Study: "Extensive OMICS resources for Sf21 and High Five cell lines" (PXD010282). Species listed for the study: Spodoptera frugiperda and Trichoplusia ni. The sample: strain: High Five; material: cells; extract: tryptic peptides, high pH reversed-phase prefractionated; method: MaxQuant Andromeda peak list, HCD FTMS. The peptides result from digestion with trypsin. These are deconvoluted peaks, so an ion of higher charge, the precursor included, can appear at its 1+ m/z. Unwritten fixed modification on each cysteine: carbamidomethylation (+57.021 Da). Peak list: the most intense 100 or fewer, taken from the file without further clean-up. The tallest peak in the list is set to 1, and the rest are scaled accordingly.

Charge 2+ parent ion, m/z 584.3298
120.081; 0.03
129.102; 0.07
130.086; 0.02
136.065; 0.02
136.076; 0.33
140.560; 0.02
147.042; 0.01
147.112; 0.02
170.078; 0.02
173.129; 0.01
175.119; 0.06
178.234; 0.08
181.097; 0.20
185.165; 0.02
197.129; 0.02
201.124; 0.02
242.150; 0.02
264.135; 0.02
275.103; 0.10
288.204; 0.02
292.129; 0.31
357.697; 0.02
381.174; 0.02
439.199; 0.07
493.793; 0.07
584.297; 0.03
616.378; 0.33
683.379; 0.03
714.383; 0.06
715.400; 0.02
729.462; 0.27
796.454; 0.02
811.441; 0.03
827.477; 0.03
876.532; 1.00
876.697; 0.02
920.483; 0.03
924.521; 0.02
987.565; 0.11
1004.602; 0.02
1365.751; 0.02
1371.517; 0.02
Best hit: YQFISQILR (prob. 99%)
PTMs: none
Molecular formula: C55H86N14O14
Theoretical neutral mass: 1166.6448 Da
Mass error: +0.2 ppm
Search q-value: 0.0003
Precursor neutral mass: 1166.645 Da
Peak identities: 876.532 is y7; 136.076 is Imm-Y; 616.378 is y5; 292.129 is b2; 729.462 is y6; 987.565 is y8-NH3; 275.103 is b2-NH3; 493.793 is y8-H2O++; 439.199 is b3; 175.119 is y1; 120.081 is Imm-F; 1004.602 is y8; 288.204 is y2; 242.150 is internal-QI; 201.124 is internal-IS; 264.135 is a2; 173.129 is internal-IS-CO